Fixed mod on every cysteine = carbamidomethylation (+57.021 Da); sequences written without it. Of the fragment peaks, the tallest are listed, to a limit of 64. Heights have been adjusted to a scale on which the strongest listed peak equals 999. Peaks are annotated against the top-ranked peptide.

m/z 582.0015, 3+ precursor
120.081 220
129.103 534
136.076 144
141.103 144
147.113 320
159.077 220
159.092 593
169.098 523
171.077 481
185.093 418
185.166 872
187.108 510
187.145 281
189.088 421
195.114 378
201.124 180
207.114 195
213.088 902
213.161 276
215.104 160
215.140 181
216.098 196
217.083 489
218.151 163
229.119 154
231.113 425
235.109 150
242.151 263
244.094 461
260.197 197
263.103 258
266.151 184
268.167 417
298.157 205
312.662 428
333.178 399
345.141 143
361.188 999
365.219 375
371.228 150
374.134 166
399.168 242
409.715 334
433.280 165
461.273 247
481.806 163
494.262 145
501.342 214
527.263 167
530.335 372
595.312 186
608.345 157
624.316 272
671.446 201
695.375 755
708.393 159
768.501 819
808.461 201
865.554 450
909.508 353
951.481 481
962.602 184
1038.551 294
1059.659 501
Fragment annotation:
| m/z | ion |
|---|---|
| 147.113 | y1 |
| 260.197 | y2 |
| 501.342 | y4 |
| 671.446 | y6 |
| 768.501 | y7 |
| 865.554 | y8 |
| 433.280 | y8^2 |
| 962.602 | y9 |
| 481.806 | y9^2 |
| 1059.659 | y10 |
| 530.335 | y10^2 |
| 159.077 | b2 |
| 129.103 | y1-H2O |
| 371.228 | y3-NH3 |
| 266.151 | PPA internal |
| 268.167 | PAV internal |
| 365.219 | PPAV internal |
| 399.168 | PDW internal |
| 527.263 | PDWK internal |
| 624.316 | PDWKP internal |
| 159.092 | imm. W |
Proposed peptides:
* ASPDWKPPPPAVIQLK, 0.99
PTMs: none
Molecular formula: C83H130N20O21
Calculated mass: 1742.9719 Da
Precursor error: +6.1 ppm
Explained intensity: 32%
Bonds covered: 9 of 15
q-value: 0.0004
Observed mass: 1742.983 Da

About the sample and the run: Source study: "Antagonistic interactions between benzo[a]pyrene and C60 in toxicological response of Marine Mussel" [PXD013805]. Sample source (organism): Mytilus galloprovincialis. Sample details: material: digestive gland. The sample was digested using trypsin. Mass spectrometer used: LTQ Orbitrap Velos.